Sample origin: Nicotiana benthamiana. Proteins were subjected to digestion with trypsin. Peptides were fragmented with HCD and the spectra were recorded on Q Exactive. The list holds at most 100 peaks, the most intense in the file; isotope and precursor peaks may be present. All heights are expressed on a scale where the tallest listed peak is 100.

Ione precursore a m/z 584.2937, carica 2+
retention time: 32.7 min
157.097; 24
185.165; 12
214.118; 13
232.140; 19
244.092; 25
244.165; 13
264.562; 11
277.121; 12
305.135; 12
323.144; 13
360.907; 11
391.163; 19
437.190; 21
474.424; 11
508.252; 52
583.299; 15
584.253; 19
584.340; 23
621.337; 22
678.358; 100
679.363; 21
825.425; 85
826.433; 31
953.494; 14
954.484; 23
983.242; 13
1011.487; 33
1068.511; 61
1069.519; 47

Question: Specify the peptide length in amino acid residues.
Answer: The peptide has 11 residues.

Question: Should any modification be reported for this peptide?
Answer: No, there is none to report.

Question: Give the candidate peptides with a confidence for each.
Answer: {"VGGEFGIFEGR": "very high"}

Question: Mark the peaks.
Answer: 232.140 -> y2, 508.252 -> y4, 621.337 -> y5, 678.358 -> y6, 825.425 -> y7, 1011.487 -> y9, 1068.511 -> y10, 157.097 -> b2, 214.118 -> b3, 244.092 -> GGE internal, 277.121 -> EF internal, 391.163 -> GGEF internal, 679.363 -> y6 isotope, 826.433 -> y7 isotope, 1069.519 -> y10 isotope

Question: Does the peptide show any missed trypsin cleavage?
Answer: None.

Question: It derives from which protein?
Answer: Uncharacterized protein LOC104241754 (LOC104241754, A0A1U7XZB8, Nicotiana sylvestris), residues 72 to 82; it is shared, with other genes numbering 2.